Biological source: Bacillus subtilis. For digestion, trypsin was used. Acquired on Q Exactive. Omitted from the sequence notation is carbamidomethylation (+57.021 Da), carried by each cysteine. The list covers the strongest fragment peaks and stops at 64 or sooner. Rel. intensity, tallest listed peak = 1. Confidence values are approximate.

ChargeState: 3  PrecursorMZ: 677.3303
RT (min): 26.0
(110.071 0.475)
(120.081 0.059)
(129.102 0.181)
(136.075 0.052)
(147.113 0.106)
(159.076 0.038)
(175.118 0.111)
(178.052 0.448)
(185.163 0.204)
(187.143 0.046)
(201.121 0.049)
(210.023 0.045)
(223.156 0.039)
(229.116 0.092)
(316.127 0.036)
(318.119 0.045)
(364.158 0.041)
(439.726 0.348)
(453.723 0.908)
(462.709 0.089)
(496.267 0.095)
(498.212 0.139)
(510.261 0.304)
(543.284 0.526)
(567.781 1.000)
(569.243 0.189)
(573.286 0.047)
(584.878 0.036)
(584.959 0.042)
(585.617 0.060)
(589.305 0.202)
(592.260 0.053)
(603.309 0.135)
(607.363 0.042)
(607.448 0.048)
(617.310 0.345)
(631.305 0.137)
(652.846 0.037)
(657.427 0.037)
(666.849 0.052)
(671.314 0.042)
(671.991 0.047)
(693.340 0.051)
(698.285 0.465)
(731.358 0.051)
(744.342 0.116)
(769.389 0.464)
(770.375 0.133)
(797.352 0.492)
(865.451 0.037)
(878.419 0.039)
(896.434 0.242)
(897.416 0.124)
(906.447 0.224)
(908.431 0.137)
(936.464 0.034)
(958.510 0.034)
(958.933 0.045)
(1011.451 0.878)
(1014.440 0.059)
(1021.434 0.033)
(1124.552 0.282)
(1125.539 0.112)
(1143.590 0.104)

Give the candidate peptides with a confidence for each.
LTGRDPEHIDVVEAYCR [secure, 99%]

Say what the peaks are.
110.07 imm H, 136.08 imm Y, 159.08 int. TG, 175.12 y1+, 187.14 a2+, 201.12 int. ID-CO, 229.12 int. ID, 318.12 y2-NH3+, 364.16 int. PEH, 453.72 b8++, 498.21 y3+, 510.26 b9++, 543.28 b5+, 567.78 b10++, 569.24 y4+, 617.31 b11++, 631.31 y10++, 666.85 b12++, 671.31 precursor-H2O+++, 698.29 y5+, 731.36 b13++, 744.34 y12++, 769.39 b7+, 797.35 y6+, 878.42 y7-H2O+, 896.43 y7+, 906.45 b8+, 908.43 y15++, 958.93 y16++, 1011.45 y8+, 1124.55 y9+

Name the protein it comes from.
Aconitate hydratase A (citB, P09339), residues 336 to 352.

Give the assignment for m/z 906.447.
At m/z 906.447: b8+, corresponding to the first 8 residues (LTGRDPEH), charge 1+.

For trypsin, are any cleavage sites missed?
The number of missed sites is 1: after R4.

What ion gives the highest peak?
The ion at m/z 567.781 is b10++, corresponding to the first 10 residues (LTGRDPEHID), charge 2+.